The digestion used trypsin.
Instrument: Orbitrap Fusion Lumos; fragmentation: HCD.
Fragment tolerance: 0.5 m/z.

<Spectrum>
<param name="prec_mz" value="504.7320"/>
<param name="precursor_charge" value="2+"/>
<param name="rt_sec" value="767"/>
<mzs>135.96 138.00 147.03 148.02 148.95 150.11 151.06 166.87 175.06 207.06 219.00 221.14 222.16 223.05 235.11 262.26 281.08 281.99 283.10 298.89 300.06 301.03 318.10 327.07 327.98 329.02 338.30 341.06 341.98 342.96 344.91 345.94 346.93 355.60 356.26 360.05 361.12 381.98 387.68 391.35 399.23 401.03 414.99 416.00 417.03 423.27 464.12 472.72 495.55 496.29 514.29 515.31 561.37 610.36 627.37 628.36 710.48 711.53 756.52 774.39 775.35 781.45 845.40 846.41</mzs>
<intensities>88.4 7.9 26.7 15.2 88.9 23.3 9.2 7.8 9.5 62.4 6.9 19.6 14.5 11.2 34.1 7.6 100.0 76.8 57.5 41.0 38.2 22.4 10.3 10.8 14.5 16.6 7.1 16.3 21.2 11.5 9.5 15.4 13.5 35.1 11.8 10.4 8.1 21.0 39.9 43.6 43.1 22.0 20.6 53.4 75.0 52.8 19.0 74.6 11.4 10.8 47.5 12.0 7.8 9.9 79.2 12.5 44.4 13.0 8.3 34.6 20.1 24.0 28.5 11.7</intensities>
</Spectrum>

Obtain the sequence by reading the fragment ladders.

The precursor at m/z 504.7320, charge 2+, has a neutral mass of 1007.449 Da.

y ions, from the C-terminus, starting at water plus a proton (19.018):
y1 175.06: +156.04 = R
y2 262.26: +87.20 = S
y3 399.23: +136.97 = H
y4 514.29: +115.06 = D
y5 627.37: +113.08 = L/I
y6 774.39: +147.02 = possibly F, or M(+15.99)
y7 845.40: +71.01 = A
Spacing between the final y ion and MH+: 163.06 = Y

From these steps alone: YA<147.02>LDHSR. L stands for leucine or isoleucine, which have the same mass.

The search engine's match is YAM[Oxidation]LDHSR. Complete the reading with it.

147.02 = M[Oxidation] (calculated 147.035)
Peptide mass: 1007.449 Da (calculated).

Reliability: high
Matched peaks:
- 175.06: y1
- 207.06: a2
- 235.11: b2
- 262.26: y2
- 387.68: y6^2
- 399.23: y3
- 423.27: y7^2
- 514.29: y4
- 515.31: y4 M+1
- 610.36: b5 or y5-17
- 627.37: y5
- 628.36: y5 M+1
- 774.39: y6
- 775.35: y6 M+1
- 845.40: y7
- 846.41: y7 M+1